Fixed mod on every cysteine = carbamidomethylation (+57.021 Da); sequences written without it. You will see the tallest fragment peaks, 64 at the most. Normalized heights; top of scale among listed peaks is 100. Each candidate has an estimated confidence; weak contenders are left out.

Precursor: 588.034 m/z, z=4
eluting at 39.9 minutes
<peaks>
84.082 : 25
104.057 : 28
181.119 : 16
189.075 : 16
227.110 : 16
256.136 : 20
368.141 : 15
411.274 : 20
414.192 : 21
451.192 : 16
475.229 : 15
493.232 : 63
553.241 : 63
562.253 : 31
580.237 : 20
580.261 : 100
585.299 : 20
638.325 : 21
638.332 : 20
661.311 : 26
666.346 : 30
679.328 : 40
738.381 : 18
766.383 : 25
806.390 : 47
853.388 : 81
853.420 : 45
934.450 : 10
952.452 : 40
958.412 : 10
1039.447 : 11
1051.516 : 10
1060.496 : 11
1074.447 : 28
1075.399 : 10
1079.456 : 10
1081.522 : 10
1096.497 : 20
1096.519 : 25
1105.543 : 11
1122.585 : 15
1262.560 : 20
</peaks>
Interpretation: ATHENIASSQGMAVVSSVSSDGSK
Confidence: probable, 90%
Next best: none
Calculated mass: 2348.0914 Da
Matched intensity: 54%
Backbone bonds with an ion: 9 of 23
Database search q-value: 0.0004
Source protein: Tol-Pal system protein TolB (tolB, O25751)
Residues: 220-243
Species: Helicobacter pylori
Assigned peaks: [(84.082, "immonium K-NH3"), (493.232, "y5"), (553.241, "b5"), (562.253, "y6-H2O"), (580.261, "y6"), (661.311, "y7-H2O"), (679.328, "y7"), (806.390, "b8-H2O"), (853.388, "y9"), (934.450, "y10-H2O"), (952.452, "y10"), (1051.516, "y11"), (1079.456, "b11-NH3"), (1096.497, "b11"), (1105.543, "y12-NH3"), (1122.585, "y12")]

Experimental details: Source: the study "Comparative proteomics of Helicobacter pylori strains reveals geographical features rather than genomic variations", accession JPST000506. The sample: organism: Helicobacter pylori. Digestion was done with trypsin.